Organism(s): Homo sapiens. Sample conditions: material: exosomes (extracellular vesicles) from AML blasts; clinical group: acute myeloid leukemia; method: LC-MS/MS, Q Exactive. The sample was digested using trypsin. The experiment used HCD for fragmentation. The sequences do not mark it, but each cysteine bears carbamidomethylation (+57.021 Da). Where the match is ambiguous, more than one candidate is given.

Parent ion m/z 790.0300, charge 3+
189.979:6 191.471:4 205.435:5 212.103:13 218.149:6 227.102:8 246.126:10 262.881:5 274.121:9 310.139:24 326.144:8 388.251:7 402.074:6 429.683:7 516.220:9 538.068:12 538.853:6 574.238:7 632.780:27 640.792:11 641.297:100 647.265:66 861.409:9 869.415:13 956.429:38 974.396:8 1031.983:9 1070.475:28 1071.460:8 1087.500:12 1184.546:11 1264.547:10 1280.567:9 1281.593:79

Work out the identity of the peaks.
218.149: y(2)+, 388.251: y(4)+, 869.415: y(8)+, 1070.475: y(10)+, 1281.593: y(12)+, 641.297: y(12)++, 861.409: y(16)++, 274.121: b(2)+, 516.220: b(4)+, 647.265: b(5)+, 974.396: b(8)+, 1087.500: b(9)+, 1184.546: b(10)+, 1264.547: y(12)-NH3+, 632.780: y(12)-NH3++, 1280.567: b(11)-H2O+, 246.126: a(2)+, 212.103: internal PN, 227.102: internal PE, 326.144: internal PNN

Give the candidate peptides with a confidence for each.
CIQNMPETLPNNSCYSAGIAK (0.99)

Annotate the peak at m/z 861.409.
The identity of the m/z 861.409 peak is y(16)++: the last 16 residues (PETLPNNSCYSAGIAK), charge 2+.

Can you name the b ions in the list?
b2, b4, b5, b8, b9 and b10.

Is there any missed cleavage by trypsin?
There are none.